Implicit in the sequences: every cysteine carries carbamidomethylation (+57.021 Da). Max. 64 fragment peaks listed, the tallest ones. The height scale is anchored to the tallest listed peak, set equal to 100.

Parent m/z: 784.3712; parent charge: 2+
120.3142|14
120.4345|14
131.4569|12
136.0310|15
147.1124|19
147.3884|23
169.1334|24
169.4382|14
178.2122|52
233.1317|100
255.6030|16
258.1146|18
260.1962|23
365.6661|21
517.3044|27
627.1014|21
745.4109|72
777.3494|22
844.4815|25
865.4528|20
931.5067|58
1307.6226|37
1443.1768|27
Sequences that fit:
* M[Oxidation]LDNM[Oxidation]SVEVEQIK [99%]
Molecular formula: C64H110N16O25S2; Monoisotopic mass: 1566.7269 Da; Precursor mass error: +0.6 ppm; Intensity explained: 54%; Order not shown by the fragments: M1-L2, D3-M5, E8-V9, E10-Q11
Peak labels: 233.1317 -> a2; 745.4109 -> y6; 931.5067 -> y8; 1307.6226 -> y11; 517.3044 -> y4; 844.4815 -> y7; 260.1962 -> y2; 147.1124 -> y1

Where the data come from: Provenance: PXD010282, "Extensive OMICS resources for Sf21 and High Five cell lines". The study covers Spodoptera frugiperda and Trichoplusia ni. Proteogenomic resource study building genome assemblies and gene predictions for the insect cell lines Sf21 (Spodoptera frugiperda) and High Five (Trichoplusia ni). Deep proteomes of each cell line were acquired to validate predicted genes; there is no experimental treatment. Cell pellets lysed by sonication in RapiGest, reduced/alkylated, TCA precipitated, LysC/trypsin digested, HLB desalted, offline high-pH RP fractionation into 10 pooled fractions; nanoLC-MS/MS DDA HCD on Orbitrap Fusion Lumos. Recorded for this sample: strain: High Five; material: cells; extract: tryptic peptides, high pH reversed-phase prefractionated; method: MaxQuant Andromeda peak list, HCD FTMS. Proteins were subjected to digestion with trypsin. These are deconvoluted peaks, so an ion of higher charge, the precursor included, can appear at its 1+ m/z.